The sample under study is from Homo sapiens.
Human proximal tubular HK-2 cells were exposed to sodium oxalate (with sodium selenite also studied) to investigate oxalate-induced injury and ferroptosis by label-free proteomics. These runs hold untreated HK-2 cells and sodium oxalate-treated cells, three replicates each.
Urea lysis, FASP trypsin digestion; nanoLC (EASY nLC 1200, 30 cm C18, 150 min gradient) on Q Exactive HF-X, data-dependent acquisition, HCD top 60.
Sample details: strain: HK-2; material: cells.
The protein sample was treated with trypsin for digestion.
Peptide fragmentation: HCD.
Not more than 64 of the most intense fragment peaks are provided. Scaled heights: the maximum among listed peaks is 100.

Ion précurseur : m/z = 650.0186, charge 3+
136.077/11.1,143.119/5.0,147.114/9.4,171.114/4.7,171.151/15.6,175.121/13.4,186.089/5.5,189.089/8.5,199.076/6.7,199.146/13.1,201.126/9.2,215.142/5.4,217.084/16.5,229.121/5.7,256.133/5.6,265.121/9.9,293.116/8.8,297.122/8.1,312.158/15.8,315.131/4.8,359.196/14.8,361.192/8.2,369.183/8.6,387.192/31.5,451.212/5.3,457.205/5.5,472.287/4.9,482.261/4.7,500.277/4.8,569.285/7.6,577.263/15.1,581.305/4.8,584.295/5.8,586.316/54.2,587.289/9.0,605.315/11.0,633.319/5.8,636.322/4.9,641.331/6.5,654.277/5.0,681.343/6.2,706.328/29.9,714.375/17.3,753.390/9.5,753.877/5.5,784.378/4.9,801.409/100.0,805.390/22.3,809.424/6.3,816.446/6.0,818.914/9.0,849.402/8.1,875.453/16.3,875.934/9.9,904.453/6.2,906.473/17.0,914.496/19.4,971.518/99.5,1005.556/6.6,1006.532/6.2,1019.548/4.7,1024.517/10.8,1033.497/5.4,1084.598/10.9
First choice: VVLMSHLGRPDGVPMPDK
Est. probability: 0.90
Other candidates: none in contention
Monoisotopic mass: 1947.0070 Da; Precursor error: +13.8 ppm; Share of listed intensity explained: 13%; Backbone bonds with an ion: 7 of 17; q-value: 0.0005; Precursor neutral mass: 1947.034 Da; Peptide ends: one end was not made by the enzyme
Fragment annotation: {"y16++": 875.45, "a2": 171.15, "y3": 359.20, "b2": 199.15, "y14++": 753.39, "y1": 147.11, "y5": 587.29, "y15++": 818.91, "y5-H2O": 569.29, "y12++": 641.33}